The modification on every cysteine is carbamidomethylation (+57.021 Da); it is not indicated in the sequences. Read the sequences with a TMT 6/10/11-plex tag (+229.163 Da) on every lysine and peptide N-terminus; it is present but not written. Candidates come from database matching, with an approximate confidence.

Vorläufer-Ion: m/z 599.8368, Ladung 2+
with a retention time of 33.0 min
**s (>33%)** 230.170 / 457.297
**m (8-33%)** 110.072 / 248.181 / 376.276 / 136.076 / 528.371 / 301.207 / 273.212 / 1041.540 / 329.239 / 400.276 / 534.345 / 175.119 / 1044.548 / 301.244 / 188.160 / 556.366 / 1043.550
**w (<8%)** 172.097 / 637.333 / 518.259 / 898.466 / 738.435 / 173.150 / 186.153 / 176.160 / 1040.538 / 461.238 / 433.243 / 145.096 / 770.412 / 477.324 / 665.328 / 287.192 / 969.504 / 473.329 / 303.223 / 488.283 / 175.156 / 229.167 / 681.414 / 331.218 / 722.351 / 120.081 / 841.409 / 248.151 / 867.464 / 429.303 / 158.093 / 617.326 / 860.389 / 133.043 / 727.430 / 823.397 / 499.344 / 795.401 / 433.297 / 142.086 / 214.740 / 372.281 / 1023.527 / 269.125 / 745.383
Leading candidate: ACGFGTK
ID confidence: 99%
Mods: only the fixed ones
Precursor error: +0.7 ppm
Explained intensity: 40%
Cleavages seen: 6 of 6
Species: Plasmodium falciparum
Observed mass: 1197.659 Da
Peptide ends: one end was not made by the enzyme
Order taken from the database: none
Peaks accounted for:
mz,ion
230.170,tag ion
376.276,y1
301.207,b1
273.212,a1
534.345,y3
637.333,a4
518.259,b3
898.466,y6
738.435,y5
461.238,b2
433.243,a2
477.324,y2
665.328,b4
681.414,y4
722.351,b5
120.081,imm F
133.043,imm C(cam)
823.397,b6
795.401,a6

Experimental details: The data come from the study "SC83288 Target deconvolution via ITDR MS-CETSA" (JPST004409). The biological material was derived from Plasmodium falciparum. Digested with trypsin. The mass spectrometer used was Q Exactive, with HCD as the fragmentation method.